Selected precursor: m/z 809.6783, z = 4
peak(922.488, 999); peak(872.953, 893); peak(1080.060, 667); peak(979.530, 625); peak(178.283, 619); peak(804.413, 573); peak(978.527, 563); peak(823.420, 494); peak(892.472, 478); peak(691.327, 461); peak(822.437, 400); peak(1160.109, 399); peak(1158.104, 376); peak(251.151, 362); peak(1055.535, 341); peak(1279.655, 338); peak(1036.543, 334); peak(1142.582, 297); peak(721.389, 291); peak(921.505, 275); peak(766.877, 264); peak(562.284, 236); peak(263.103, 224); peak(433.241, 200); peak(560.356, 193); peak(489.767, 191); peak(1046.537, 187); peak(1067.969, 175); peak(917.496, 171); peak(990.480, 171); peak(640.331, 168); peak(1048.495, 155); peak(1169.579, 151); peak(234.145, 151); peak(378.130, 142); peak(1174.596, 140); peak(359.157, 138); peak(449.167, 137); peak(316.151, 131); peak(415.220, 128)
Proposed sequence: YSTKAGITVGVSDIVVLDDKQEILEEAQSK, near certain
Calculated mass: 3234.6871 Da; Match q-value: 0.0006; Order not shown by the fragments: Y1-I7, D18-K20, A27-Q28, S29-K30
Fragment matches:
peak(922.488, 999) y16++; peak(872.953, 893) y15++; peak(1080.060, 667) y19++; peak(979.530, 625) b10 13C; peak(178.283, 619) unassigned; peak(804.413, 573) y7; peak(978.527, 563) b10; peak(823.420, 494) y14++; peak(892.472, 478) unassigned; peak(691.327, 461) y6; peak(822.437, 400) b8; peak(1160.109, 399) b22++; peak(1158.104, 376) y21++; peak(251.151, 362) unassigned; peak(1055.535, 341) unassigned; peak(1279.655, 338) b13; peak(1036.543, 334) y18++; peak(1142.582, 297) unassigned; peak(721.389, 291) b7; peak(921.505, 275) b9; peak(766.877, 264) y13++; peak(562.284, 236) y5; peak(263.103, 224) unassigned; peak(433.241, 200) y4; peak(560.356, 193) unassigned; peak(489.767, 191) b10++; peak(1046.537, 187) y9; peak(1067.969, 175) unassigned; peak(917.496, 171) y8; peak(990.480, 171) unassigned; peak(640.331, 168) b13++; peak(1048.495, 155) unassigned; peak(1169.579, 151) unassigned; peak(234.145, 151) y2; peak(378.130, 142) unassigned; peak(1174.596, 140) y10; peak(359.157, 138) int(DDK); peak(449.167, 137) unassigned; peak(316.151, 131) int(SDI); peak(415.220, 128) int(VSDI)

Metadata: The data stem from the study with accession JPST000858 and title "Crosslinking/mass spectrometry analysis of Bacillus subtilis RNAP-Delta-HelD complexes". The sample: organism: Bacillus subtilis; material: purified RNA polymerase complex; genotype: RNAP from helD and rpoE (delta) deletion strain; treatment: delta and HelD added; extract: SEC-enriched crosslinked peptides; fraction: SEC fraction 5. Digest: trypsin. The mass spectrometer used for acquisition was Orbitrap Fusion Lumos.